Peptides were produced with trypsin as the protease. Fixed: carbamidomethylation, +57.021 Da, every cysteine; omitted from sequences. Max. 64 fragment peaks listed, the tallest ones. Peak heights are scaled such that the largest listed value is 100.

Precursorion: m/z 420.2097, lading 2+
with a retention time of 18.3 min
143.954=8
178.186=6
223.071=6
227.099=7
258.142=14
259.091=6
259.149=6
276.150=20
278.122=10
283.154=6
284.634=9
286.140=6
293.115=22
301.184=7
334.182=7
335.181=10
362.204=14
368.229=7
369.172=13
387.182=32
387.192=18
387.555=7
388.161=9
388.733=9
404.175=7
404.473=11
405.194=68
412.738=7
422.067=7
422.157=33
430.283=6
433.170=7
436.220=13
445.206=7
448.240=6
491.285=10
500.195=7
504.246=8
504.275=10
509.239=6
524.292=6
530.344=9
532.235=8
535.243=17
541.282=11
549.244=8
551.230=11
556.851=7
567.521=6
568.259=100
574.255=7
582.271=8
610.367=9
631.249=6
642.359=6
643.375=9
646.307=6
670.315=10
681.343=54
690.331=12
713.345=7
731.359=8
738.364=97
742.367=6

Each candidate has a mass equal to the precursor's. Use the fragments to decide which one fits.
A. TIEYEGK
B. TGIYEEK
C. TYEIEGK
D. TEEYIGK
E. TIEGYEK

Answer B: TGIYEEK.

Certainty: 99%
Peak assignments: 258.142 is y2-H2O, 259.091 is EE internal, 276.150 is y2, 284.634 is y4^2+, 387.192 is y3-H2O, 405.194 is y3, 422.157 is YEE internal, 551.230 is y4-NH3, 568.259 is y4, 681.343 is y5, 738.364 is y6